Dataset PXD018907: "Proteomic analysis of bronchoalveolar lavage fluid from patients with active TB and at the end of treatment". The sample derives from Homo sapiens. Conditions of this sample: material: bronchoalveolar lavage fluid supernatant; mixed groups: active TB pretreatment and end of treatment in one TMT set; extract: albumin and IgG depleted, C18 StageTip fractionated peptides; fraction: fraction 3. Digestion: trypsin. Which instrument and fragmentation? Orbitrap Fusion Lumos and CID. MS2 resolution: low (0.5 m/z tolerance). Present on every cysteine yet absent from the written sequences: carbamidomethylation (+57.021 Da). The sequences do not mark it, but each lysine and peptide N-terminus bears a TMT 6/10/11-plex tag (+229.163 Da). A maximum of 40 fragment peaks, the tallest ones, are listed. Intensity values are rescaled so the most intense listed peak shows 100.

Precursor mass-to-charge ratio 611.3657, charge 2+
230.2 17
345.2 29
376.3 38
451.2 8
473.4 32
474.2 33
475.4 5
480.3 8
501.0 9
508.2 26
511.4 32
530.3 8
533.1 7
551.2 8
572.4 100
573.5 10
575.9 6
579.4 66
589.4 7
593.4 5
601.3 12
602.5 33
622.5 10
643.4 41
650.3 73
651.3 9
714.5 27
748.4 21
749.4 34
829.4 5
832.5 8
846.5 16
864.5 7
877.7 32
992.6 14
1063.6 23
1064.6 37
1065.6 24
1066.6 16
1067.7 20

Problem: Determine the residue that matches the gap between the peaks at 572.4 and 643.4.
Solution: Subtraction gives 71.0, which matches the residue mass of alanine (A) (71.0).

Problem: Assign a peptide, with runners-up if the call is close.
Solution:
#1 DYAAPVK (99%)

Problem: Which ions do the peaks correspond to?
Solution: {"b1": 345.2, "y1": 376.3, "y2": 475.4, "a2": 480.3, "b2": 508.2, "a3": 551.2, "y3": 572.4, "y3 isotope": 573.5, "b3": 579.4, "parent-H2O++": 602.5, "y4": 643.4, "b4": 650.3, "b4 isotope": 651.3, "y5": 714.5, "b6-NH3": 829.4, "b6": 846.5, "y6": 877.7}

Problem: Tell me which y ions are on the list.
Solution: y1, y2, y3, y4, y5 and y6.

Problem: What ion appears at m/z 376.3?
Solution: Assignment for m/z 376.3: y1, i.e. the last residue (K), charge 1+.